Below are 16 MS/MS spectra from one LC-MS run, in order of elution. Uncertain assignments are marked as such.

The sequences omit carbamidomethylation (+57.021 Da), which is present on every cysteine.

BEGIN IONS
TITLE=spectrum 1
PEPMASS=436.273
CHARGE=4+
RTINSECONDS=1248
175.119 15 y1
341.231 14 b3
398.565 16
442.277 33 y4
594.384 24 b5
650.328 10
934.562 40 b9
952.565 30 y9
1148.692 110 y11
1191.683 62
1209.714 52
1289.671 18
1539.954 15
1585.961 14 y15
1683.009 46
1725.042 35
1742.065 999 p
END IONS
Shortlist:
1. RIAPRPVSGPLRPAVR [highly likely, 90%]
Monoisotopic mass: 1741.0587 Da | Share of listed intensity explained: 83% | Observed mass: 1741.063 Da | Stretches of unproven order: I2-A3, P4-R5, P6-V7, S8-G9, P10-R12, P13-V15

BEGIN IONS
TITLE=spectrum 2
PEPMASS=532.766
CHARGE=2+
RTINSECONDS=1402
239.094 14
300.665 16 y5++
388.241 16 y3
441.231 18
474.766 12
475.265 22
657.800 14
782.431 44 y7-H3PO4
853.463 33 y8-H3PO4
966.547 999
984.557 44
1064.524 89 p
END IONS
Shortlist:
1. IALS(+79.97)PDRGR [highly likely, 90%]
Monoisotopic mass: 1063.5176 Da | Share of listed intensity explained: 15% | Observed mass: 1063.517 Da | Stretches of unproven order: I1-S4, P5-D6, R7-R9

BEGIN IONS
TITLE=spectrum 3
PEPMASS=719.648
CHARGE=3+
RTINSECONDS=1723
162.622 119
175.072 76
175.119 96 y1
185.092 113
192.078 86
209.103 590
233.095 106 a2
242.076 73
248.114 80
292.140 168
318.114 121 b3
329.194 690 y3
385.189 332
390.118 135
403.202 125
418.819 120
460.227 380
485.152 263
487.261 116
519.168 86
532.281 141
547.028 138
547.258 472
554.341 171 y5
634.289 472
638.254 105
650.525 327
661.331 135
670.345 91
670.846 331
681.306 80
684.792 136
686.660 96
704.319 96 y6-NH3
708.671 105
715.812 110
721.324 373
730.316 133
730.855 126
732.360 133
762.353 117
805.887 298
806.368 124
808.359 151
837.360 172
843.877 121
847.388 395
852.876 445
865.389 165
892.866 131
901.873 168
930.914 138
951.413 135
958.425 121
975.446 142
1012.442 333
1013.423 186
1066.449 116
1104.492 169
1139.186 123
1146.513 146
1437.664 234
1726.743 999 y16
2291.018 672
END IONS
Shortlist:
1. EMGISSANTDNTQSS(+79.97)PKPGR [more likely than not, 65%]
2. EMGISSANTDNTQS(+79.97)SPKPGR [less likely, 15%]
3. another sequence or form [less likely, 20%]
Too few site-determining ions to place the modification firmly.
Observed mass: 2155.922 Da

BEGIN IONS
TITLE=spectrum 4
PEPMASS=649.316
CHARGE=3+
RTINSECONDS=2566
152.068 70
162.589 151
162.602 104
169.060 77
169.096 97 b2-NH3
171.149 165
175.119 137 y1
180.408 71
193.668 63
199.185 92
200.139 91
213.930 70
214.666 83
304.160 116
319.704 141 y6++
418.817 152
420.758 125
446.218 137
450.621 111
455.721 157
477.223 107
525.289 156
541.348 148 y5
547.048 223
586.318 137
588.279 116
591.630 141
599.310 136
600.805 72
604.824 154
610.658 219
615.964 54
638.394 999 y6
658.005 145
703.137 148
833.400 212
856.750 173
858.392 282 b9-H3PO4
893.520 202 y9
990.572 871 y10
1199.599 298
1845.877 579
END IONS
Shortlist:
1. KGQGSESTT(+79.97)PPASPGVIPR [less likely, 30%]
2. KGQGSES(+79.97)TTPPASPGVIPR [less likely, 25%]
3. KGQGS(+79.97)ESTTPPASPGVIPR [less likely, 25%]
4. KGQGSEST(+79.97)TPPASPGVIPR [less likely, 10%]
Too few site-determining ions to place the modification firmly.
Observed mass: 1944.926 Da

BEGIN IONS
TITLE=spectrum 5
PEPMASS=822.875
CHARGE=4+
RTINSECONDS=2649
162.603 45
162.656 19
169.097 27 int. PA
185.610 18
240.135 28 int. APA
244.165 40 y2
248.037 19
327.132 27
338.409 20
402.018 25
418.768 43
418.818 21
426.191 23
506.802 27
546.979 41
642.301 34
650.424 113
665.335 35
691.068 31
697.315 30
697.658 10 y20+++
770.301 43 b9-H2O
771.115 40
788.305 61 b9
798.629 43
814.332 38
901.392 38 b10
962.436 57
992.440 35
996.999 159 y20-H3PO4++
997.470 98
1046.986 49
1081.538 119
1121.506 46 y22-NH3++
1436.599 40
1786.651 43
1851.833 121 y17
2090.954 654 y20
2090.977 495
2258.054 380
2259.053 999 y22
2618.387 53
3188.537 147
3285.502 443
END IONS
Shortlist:
1. ESEAGAGDAIEPAPAAEGEAAKPEGEATKET(+79.97)PK [about even, 50%]
2. ESEAGAGDAIEPAPAAEGEAAKPEGEAT(+79.97)KETPK [less likely, 5%]
3. another sequence or form [about even, 45%]
Too few site-determining ions to place the modification firmly.
Observed mass: 3287.471 Da

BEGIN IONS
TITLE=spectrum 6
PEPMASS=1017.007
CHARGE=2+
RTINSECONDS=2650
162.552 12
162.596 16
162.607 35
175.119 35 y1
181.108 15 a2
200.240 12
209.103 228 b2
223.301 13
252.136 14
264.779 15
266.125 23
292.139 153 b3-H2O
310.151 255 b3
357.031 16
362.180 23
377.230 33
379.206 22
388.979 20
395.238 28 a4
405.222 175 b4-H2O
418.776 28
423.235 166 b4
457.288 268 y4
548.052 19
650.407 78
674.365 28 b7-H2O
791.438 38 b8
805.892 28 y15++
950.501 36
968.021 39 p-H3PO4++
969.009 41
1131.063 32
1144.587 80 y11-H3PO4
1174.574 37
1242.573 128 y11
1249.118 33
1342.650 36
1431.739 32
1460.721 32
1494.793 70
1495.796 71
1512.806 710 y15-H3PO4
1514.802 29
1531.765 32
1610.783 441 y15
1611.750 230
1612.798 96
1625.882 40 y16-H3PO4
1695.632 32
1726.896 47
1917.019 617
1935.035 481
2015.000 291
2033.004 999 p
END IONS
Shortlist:
1. AHTLPATVSLTTESS(+79.97)PGKR [more likely than not, 65%]
2. AHTLPATVSLTTES(+79.97)SPGKR [less likely, 10%]
3. AHTLPATVSLTT(+79.97)ESSPGKR [less likely, 5%]
4. AHTLPATVSLT(+79.97)TESSPGKR [less likely, 5%]
5. another sequence or form [less likely, 15%]
Too few site-determining ions to place the modification firmly.
Observed mass: 2031.999 Da

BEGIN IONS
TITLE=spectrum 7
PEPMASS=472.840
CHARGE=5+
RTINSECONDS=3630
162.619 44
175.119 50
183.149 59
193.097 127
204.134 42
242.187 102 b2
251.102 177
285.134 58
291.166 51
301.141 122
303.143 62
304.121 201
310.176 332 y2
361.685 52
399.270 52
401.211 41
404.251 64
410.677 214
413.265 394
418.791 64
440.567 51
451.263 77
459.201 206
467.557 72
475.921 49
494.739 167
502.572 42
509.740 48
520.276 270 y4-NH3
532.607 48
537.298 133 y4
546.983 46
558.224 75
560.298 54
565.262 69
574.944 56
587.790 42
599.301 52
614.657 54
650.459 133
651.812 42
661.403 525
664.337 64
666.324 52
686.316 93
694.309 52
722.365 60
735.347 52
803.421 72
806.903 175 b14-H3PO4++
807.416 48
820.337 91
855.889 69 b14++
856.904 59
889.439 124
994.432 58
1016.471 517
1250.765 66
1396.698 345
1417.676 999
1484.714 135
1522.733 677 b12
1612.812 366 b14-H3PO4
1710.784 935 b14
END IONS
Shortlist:
1. KIS(+79.97)PVQHFHRPDMGINIYK [highly likely, 90%]
Monoisotopic mass: 2359.1661 Da | Share of listed intensity explained: 31% | Observed mass: 2359.164 Da | Stretches of unproven order: K1-I2, S3-D12, M13-G14, N16-I17, Y18-K19

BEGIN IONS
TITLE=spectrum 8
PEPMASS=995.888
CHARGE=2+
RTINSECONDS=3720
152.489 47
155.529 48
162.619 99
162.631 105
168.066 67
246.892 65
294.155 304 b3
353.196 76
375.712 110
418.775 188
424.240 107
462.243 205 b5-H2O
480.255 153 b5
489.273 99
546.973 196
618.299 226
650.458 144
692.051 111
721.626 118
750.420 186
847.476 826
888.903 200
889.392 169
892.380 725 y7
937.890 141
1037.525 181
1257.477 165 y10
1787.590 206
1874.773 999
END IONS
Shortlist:
1. VGHSVSS(+79.97)PTS(+79.97)PCEDMIK [about even, 50%]
2. VGHSVS(+79.97)SPTS(+79.97)PCEDMIK [less likely, 25%]
3. VGHS(+79.97)VSSPTS(+79.97)PCEDMIK [less likely, 5%]
4. another sequence or form [less likely, 20%]
Too few site-determining ions to place the modification firmly.
Observed mass: 1989.761 Da

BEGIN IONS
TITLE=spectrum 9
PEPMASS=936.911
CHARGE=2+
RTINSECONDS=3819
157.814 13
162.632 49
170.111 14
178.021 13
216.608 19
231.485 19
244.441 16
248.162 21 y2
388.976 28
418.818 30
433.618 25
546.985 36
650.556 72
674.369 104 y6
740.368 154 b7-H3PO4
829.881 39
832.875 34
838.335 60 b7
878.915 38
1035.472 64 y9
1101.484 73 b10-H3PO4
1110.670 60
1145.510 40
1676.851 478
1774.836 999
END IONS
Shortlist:
1. GISEQRS(+79.97)PPS(+79.97)PSELTK [about even, 45%]
2. GIS(+79.97)EQRSPPS(+79.97)PSELTK [less likely, 15%]
3. another sequence or form [about even, 40%]
Too few site-determining ions to place the modification firmly.
Observed mass: 1871.807 Da

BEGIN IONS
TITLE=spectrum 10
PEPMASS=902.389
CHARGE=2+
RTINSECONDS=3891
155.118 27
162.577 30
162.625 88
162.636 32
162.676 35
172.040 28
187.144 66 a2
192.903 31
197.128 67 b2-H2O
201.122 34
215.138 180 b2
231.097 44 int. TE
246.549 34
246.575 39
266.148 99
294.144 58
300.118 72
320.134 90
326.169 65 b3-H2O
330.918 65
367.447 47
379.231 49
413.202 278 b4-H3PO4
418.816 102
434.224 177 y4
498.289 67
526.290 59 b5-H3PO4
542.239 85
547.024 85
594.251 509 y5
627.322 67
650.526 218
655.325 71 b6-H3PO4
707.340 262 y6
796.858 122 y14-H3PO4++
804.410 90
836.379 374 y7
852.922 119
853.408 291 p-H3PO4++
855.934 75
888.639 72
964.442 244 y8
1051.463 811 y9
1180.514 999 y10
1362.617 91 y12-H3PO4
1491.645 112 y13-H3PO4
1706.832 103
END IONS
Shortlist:
1. ITES(+79.97)IESQEICGTEK [almost certain, 98%]
Monoisotopic mass: 1802.7645 Da | Share of listed intensity explained: 71% | Observed mass: 1802.763 Da | Stretches of unproven order: I1-T2, E3-I5, G12-K15

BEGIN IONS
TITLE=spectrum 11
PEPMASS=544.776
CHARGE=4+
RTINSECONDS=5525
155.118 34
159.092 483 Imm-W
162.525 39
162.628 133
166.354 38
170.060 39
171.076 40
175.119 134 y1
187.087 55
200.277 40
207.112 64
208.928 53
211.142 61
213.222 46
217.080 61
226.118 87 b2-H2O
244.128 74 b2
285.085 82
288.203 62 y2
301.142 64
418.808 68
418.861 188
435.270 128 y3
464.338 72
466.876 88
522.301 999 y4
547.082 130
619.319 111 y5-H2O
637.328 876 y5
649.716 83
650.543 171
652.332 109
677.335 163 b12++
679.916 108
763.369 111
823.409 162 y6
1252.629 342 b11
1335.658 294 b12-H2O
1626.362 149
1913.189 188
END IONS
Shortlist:
1. DKALENDNRPVTWDSFLR [highly likely, 90%]
Monoisotopic mass: 2175.0709 Da | Share of listed intensity explained: 63% | Observed mass: 2175.075 Da | Stretches of unproven order: D1-K2, A3-V11

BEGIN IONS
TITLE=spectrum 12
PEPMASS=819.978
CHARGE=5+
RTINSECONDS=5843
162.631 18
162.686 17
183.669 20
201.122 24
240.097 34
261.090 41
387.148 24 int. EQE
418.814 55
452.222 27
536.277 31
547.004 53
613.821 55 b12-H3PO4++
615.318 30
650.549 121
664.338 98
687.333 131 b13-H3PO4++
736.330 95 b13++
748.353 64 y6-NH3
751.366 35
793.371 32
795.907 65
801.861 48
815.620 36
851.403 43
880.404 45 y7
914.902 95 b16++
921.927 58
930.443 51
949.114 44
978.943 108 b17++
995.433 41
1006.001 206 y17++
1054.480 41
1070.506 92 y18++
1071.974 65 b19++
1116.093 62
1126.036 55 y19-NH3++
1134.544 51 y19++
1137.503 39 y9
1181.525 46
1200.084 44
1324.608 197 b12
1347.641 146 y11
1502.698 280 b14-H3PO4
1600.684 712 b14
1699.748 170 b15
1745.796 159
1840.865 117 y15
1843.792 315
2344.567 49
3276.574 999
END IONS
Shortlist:
1. AGS(+79.97)LHKHELAEAM(+15.99)EVEQEGLVEHQPLEQDDLNFEK [highly likely, 90%]
Monoisotopic mass: 4094.8569 Da | Share of listed intensity explained: 50% | Observed mass: 4094.854 Da | Stretches of unproven order: A1-A12, V21-Q24, P25-L26, E27-Q28, D29-K35

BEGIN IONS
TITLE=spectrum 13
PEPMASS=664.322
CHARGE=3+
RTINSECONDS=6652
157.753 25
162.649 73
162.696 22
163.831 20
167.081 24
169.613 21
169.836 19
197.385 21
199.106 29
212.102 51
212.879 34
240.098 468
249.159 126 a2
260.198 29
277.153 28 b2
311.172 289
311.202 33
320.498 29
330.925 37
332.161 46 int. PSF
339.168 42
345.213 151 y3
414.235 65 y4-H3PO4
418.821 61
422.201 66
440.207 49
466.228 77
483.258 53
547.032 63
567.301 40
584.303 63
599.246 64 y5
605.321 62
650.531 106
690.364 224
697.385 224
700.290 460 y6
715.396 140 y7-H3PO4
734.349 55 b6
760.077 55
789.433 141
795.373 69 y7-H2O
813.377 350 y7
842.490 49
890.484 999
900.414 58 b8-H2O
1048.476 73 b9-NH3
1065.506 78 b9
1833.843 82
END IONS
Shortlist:
1. YLNNQTPSFIITSS(+79.97)PTK [highly likely, 95%]
Monoisotopic mass: 1989.9449 Da | Share of listed intensity explained: 32% | Observed mass: 1989.944 Da | Stretches of unproven order: Y1-L2, N3-T6, P7-F9, S13-S14, P15-K17

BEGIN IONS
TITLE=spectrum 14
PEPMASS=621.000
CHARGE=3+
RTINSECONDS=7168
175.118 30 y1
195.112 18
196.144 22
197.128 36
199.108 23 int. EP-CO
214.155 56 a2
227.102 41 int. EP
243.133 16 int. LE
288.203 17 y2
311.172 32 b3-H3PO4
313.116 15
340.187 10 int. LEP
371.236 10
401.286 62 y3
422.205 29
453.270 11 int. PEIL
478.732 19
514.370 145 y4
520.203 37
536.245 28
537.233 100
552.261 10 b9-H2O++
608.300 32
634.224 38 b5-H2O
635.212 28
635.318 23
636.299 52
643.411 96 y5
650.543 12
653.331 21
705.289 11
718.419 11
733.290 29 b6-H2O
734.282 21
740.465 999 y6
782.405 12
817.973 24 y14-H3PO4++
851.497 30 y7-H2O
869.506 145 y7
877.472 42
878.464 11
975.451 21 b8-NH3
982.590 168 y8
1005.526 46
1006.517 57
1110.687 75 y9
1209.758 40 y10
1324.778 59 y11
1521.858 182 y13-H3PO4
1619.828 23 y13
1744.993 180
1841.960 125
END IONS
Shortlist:
1. QIS(+79.97)QDVKLEPEILLR [almost certain, 99%]
Monoisotopic mass: 1859.9758 Da | Share of listed intensity explained: 70% | Observed mass: 1859.978 Da | Stretches of unproven order: Q1-I2, S3-Q4

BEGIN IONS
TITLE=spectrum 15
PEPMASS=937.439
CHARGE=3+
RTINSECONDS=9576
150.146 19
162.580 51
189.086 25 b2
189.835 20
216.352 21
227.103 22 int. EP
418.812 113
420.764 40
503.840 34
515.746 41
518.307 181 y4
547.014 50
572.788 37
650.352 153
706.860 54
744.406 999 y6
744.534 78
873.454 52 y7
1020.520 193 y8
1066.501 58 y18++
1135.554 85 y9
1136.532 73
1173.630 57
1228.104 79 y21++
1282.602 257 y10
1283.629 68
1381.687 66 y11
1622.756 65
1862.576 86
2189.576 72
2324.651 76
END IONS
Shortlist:
1. TSS(+79.97)PLLSSHPNDIVFDFEPEPVFR [highly likely, 85%]
2. another sequence or form [less likely, 15%]
Monoisotopic mass: 2809.3000 Da | Share of listed intensity explained: 63% | Observed mass: 2809.295 Da | Stretches of unproven order: T1-S2, P4-L6, S7-I13, P19-E20, P21-R24

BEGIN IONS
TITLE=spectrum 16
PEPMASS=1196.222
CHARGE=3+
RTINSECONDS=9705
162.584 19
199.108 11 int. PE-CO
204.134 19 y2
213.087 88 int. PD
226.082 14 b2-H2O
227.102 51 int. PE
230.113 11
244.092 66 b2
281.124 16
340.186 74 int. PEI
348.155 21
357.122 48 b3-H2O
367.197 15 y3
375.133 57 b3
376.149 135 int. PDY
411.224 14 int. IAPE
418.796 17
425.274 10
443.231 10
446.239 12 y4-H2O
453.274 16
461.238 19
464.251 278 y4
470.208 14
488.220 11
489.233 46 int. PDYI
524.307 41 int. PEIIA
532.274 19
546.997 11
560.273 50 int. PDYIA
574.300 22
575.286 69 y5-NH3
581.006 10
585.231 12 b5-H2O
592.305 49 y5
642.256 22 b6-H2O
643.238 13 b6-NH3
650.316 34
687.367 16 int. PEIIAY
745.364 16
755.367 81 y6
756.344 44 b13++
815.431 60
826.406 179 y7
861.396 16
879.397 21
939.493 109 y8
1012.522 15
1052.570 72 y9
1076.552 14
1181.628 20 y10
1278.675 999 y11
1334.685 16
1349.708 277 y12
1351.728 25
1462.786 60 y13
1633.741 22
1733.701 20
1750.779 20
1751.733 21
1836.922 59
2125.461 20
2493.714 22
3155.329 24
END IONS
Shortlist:
1. ENMVEGITTKTFCGT(+79.97)PDYIAPEIIAYQPYGK [highly likely, 85%]
2. ENMVEGITTKTFCGTPDY(+79.97)IAPEIIAYQPYGK [less likely, 10%]
Too few site-determining ions to place the modification firmly.
Monoisotopic mass: 3585.6449 Da | Share of listed intensity explained: 82% | Observed mass: 3585.644 Da | Stretches of unproven order: E1-N2, V4-C13, G14-Y18, G30-K31

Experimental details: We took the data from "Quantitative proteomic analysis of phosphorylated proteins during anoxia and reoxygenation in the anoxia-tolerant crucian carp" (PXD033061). Sample: Carassius carassius. The sample: material: brain; extract: phosphopeptides (TiO2 enrichment). The digestion used trypsin. Instrument used: Q Exactive.